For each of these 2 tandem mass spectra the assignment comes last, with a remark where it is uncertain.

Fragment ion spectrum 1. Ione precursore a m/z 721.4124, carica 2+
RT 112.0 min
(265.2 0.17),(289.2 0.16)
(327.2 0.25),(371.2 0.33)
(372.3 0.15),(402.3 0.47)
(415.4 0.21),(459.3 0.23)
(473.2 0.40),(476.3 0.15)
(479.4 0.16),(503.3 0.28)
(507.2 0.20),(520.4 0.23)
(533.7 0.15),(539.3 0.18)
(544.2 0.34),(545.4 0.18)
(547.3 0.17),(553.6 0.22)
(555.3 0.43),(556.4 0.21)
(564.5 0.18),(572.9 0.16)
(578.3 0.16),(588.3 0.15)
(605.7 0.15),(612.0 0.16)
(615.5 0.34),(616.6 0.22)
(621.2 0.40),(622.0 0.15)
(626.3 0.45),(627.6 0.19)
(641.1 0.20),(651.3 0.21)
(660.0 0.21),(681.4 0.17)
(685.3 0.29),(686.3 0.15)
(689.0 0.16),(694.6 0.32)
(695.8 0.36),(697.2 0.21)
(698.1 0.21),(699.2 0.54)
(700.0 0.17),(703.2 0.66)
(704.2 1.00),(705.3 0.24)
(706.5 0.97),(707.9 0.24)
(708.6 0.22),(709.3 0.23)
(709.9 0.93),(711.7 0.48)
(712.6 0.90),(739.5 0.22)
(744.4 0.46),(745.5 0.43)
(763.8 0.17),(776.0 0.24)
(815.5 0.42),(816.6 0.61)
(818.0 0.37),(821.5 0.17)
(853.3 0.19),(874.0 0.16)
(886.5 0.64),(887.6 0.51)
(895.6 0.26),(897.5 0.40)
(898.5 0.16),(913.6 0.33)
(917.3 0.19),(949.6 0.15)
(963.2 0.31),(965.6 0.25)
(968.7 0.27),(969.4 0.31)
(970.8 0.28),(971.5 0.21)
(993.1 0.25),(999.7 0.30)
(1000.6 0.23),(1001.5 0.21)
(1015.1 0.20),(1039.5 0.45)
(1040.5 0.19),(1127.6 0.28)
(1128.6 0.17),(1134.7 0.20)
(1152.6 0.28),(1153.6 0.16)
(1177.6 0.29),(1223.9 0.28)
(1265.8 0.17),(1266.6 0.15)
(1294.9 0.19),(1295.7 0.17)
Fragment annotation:
289.2,y3
402.3,y4
415.4,a4
473.2,y5
539.3,b5-NH3
544.2,y6
615.5,y7
681.4,b7-NH3
712.6,prec-H2O++
744.4,y8
815.5,y9
886.5,y10
969.4,b10
999.7,y11
1000.6,y11 13C
Putative IDs:
1) SLLQ[Deamidated]LAAEAAALAAK (prob. 0.55)
2) SLLQLAAEAAALAAK via the M+1 peak (prob. 0.30)
3) other (prob. 0.15)
The 1 Da shift has two readings: isotope or deamidation.

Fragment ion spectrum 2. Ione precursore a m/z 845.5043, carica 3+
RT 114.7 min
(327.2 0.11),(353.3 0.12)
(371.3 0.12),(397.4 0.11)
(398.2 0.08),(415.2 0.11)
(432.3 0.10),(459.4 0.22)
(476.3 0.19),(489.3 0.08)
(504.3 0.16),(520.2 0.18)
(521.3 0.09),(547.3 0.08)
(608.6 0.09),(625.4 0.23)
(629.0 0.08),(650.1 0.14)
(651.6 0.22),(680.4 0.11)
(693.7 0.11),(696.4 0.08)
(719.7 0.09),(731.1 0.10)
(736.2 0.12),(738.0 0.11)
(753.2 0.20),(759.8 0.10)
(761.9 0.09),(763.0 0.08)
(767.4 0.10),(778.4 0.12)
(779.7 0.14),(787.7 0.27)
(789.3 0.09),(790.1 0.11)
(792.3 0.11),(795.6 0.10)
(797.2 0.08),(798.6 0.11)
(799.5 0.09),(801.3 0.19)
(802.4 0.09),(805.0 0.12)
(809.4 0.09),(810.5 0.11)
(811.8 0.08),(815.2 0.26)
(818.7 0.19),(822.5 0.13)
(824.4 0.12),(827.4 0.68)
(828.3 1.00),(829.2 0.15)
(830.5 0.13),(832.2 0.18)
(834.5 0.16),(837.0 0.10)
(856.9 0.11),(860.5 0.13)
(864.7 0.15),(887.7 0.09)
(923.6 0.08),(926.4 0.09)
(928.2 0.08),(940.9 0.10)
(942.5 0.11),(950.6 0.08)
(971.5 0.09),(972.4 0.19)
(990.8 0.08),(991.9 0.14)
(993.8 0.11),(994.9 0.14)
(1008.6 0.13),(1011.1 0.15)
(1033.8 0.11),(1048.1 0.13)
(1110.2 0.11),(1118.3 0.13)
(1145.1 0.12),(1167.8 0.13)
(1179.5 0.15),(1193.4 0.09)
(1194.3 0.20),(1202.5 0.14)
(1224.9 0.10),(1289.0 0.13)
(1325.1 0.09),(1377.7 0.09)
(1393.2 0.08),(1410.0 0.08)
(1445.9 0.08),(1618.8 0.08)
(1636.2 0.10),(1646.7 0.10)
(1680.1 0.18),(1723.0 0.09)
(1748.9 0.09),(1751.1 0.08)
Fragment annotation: no assignments
Putative IDs: no peptide assigned

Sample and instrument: Proteolysis was carried out with trypsin. Instrument used: LTQ Orbitrap Velos. Fragmentation used: CID. Fragment tolerance: 0.5 m/z.